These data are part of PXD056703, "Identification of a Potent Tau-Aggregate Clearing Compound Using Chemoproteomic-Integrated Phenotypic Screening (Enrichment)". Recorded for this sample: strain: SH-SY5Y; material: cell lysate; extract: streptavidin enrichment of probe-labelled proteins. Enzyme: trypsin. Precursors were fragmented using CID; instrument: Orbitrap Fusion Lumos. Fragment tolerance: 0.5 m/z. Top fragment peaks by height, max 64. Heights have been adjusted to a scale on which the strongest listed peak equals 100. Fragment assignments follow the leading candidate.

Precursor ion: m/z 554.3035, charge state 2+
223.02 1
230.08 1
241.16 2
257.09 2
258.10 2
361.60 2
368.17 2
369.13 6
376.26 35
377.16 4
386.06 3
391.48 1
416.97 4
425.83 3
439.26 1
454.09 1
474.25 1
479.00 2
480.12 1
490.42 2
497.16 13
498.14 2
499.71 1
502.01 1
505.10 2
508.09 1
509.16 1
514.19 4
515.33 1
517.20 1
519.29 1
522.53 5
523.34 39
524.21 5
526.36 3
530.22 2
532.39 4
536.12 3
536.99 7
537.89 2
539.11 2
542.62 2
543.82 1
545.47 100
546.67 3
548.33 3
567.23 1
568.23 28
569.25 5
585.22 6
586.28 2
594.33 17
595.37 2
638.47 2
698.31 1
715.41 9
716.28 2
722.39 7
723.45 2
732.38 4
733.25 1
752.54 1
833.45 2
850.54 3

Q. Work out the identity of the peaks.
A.
545.47	parent-H2O 2+
523.34	y2
376.26	y1
568.23	b5-NH3
594.33	y3
497.16	b4-NH3
715.41	b6-NH3
722.39	y4
369.13	b3-NH3
585.22	b5
524.21	y2 13C
569.25	b5-NH3 13C
514.19	b4
377.16	y1 13C
732.38	b6
425.83	y5 2+
386.06	b3
850.54	y5
723.45	y4 13C
258.10	b2
498.14	b4-NH3 13C
490.42	y6 2+
595.37	y3 13C
716.28	b6-NH3 13C
586.28	b5 13C
515.33	b4 13C
733.25	b6 13C

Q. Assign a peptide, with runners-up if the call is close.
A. {"QEQQAFK[+229.1629]": 0.99}

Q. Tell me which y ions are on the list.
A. y1, y2, y3, y4, y5 and y6.